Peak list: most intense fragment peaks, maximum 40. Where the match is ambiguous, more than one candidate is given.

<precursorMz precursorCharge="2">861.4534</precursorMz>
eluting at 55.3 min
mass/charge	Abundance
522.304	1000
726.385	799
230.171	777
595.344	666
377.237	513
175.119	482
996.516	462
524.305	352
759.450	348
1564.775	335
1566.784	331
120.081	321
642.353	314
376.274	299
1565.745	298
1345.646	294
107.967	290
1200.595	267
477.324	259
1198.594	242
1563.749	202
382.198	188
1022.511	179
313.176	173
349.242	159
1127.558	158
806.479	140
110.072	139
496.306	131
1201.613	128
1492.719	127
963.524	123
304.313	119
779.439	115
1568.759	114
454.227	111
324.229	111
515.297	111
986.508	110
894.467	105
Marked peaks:
120.081  imm F
175.119  y(1)
230.171  whole tag
349.242  a(1)
377.237  b(1)
496.306  a(2)
522.304  y(4)
524.305  b(2)
595.344  b(3)
726.385  b(4)
986.508  b(6)
996.516  y(8)
1127.558  y(9)
1198.594  y(10)
1200.595  b(8)
1345.646  y(11)
First choice: (+229.16)-FFAMPYVDSFIR (prob. 99%)
Modifications: a TMT 6/10/11-plex tag on the N-terminus
Theoretical neutral mass: 1720.8850 Da
Mass error: +4.2 ppm
Share of listed intensity explained: 59%
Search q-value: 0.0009
Source protein: Large ribosomal subunit protein uL29m (Mrpl47, F7EW23)
Residues: 201-212
Protein's organism: Rattus norvegicus
Precursor neutral mass: 1720.892 Da
Residues the ladder does not order: P5-Y6, V7-D8, S9-I11

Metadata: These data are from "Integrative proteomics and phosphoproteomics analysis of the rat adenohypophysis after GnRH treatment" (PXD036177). Sampled organism(s): Rattus norvegicus. Sample conditions: material: adenohypophysis; multiplexed conditions: negative control and GnRH (gonadorelin) treated. Protein digestion was performed with trypsin. Mass spectrometer Q Exactive HF, fragmentation HCD.